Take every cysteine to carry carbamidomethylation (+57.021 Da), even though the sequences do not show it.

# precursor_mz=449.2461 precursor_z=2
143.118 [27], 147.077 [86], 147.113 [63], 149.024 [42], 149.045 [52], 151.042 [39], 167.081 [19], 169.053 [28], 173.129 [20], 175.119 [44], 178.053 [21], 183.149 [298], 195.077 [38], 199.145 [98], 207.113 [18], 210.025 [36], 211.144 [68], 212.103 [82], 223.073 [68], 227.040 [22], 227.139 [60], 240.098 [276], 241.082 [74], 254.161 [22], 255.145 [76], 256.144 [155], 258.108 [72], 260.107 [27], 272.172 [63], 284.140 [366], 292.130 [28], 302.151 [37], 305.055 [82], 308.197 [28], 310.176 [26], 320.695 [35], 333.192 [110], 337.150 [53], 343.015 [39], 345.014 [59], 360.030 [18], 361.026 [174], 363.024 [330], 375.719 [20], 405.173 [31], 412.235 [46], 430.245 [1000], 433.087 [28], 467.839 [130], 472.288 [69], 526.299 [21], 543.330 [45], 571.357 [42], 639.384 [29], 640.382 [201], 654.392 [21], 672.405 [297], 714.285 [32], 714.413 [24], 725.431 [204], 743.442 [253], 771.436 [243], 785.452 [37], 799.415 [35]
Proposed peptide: EQPIPWK (99%)
Mods: none | Monoisotopic mass: 896.4756 Da | Mass error: +2.3 ppm | Organism: Mus musculus | Observed mass: 896.478 Da | Order not shown by the fragments: E1-Q2
Assignments:
- y1+, 147.11
- y2+, 333.19
- y3+, 430.25
- y4+, 543.33
- y5+, 640.38
- y5++, 320.70
- b2+, 258.11
- y3-H2O+, 412.24
- y4-NH3+, 526.30
- b2-H2O+, 240.10
- b2-NH3+, 241.08
- b3-H2O+, 337.15
- int PIP, 308.20

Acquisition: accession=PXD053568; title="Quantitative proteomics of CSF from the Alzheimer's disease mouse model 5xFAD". Taxonomy: Mus musculus. Sample conditions: material: cerebrospinal fluid. The protein sample was treated with trypsin for digestion. Acquisition: HCD on Q Exactive HF.